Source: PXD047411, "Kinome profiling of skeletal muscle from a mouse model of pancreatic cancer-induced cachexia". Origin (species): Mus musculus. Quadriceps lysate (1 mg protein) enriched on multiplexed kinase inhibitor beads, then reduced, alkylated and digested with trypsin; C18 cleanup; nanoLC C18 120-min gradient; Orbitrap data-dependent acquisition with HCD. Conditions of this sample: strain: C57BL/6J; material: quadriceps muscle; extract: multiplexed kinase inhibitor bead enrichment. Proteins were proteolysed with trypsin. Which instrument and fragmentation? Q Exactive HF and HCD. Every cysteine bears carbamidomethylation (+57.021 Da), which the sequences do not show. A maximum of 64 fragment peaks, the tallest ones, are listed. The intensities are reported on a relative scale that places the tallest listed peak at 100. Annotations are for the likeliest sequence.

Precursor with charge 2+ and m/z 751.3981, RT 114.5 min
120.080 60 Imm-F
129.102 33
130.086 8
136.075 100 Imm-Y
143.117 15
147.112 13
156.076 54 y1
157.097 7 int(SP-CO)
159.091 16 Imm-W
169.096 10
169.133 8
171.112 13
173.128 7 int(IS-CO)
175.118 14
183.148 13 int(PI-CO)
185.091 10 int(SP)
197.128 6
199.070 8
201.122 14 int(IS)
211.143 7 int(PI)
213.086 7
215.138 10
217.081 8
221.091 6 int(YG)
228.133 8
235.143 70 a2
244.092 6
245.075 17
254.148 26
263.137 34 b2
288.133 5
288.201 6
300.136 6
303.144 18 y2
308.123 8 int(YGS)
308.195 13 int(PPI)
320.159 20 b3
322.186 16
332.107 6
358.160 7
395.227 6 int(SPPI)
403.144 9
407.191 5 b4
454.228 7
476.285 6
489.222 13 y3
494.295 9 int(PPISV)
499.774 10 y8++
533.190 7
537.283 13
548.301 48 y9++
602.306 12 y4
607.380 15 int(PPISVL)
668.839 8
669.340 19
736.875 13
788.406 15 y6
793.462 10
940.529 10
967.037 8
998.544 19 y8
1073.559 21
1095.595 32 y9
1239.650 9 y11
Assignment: VYGSPPISVLWFH
Certainty: highly likely, 90%
Other candidates: none close
Chemical formula: C75H104N16O17 | Precursor error: +3.4 ppm | Explained intensity: 63% | Source protein: Titin (Ttn, A2ASS6) | Specificity: one end was not made by the enzyme | Stretches of unproven order: V1-Y2, P6-I7, S8-V9